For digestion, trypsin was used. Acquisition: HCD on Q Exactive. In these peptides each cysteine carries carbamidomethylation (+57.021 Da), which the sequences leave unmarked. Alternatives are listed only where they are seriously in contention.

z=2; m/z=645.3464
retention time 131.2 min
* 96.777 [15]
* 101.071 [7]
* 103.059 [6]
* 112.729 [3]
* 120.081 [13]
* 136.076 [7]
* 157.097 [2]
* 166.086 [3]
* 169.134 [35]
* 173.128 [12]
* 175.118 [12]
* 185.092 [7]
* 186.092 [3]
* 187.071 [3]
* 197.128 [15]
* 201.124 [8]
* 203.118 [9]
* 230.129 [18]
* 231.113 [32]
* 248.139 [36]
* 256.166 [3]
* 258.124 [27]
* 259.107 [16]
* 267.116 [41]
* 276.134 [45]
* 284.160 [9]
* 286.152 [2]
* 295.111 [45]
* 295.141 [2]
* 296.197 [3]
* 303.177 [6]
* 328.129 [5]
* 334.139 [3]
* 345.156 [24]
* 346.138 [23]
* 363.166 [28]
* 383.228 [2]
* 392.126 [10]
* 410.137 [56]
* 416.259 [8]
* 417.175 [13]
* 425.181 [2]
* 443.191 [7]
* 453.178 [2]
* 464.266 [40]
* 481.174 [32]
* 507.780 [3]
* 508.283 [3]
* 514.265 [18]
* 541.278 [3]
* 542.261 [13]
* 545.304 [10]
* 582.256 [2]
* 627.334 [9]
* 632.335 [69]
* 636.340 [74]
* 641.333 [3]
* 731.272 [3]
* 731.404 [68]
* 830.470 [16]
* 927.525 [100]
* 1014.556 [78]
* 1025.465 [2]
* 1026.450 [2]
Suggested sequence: QFSPVVSELQR (0.99)
Mods: none
Monoisotopic mass: 1288.6776 Da
Explained intensity: 69%
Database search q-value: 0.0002
Residues whose order the peaks leave open: Q1-F2
Labelled peaks: 101.071 -> a1+, 120.081 -> immonium F, 157.097 -> internal SP-CO, 169.134 -> internal PV-CO, 175.118 -> y1+, 185.092 -> internal SP, 197.128 -> internal PV, 248.139 -> a2+, 258.124 -> b2-H2O+, 259.107 -> b2-NH3+, 276.134 -> b2+, 284.160 -> internal SPV, 286.152 -> y2-NH3+, 296.197 -> internal PVV, 303.177 -> y2+, 345.156 -> b3-H2O+, 346.138 -> b3-NH3+, 363.166 -> b3+, 383.228 -> internal SPVV, 416.259 -> y3+, 443.191 -> b4-NH3+, 464.266 -> y8++, 507.780 -> y9++, 508.283 -> y9++ isotope, 541.278 -> b5-H2O+, 542.261 -> b5-NH3+, 545.304 -> y4+, 632.335 -> y5+, 636.340 -> prec-H2O++, 641.333 -> b6-NH3+, 731.404 -> y6+, 830.470 -> y7+, 927.525 -> y8+, 1014.556 -> y9+